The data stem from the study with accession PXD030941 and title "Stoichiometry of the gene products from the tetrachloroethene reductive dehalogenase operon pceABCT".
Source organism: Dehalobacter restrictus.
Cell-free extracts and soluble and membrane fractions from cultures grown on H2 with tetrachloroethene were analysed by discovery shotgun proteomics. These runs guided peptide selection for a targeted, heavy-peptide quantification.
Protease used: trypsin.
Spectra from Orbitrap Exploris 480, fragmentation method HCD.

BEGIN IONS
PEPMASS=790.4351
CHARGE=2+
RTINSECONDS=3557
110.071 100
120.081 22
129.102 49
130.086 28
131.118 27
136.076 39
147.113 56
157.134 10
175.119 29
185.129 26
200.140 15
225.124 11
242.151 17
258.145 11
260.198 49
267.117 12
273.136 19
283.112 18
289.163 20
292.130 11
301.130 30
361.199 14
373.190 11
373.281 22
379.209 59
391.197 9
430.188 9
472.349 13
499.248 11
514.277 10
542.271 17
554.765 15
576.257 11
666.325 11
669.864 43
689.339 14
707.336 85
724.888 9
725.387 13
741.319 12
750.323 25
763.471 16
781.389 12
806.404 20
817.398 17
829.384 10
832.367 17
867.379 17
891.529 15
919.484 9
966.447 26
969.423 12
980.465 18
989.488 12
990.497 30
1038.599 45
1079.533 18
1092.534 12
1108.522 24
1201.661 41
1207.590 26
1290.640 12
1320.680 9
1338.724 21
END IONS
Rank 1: LQHYFQYQVILK
Probability correct: 50%
Alternatives: LQHYFQYQVIIK, 50%
Annotated peaks (best match):
147.113: y1
260.198: y2
373.281: y3
472.349: y4
763.471: y6
891.529: y7
1038.599: y8
1201.661: y9
1338.724: y10
669.864: y10(2+)
242.151: b2
379.209: b3
542.271: b4
689.339: b5
817.398: b6
980.465: b7
1108.522: b8
554.765: b8(2+)
1207.590: b9
1320.680: b10
129.102: y1-H2O
130.086: y1-NH3
725.387: y11-NH3(2+)
225.124: b2-NH3
361.199: b3-H2O
514.277: a4
273.136: int(HY-CO)
292.130: int(QY)
301.130: int(HY)
391.197: int(YQV)
576.257: int(QHYF)
110.071: immonium H
120.081: immonium F
136.076: immonium Y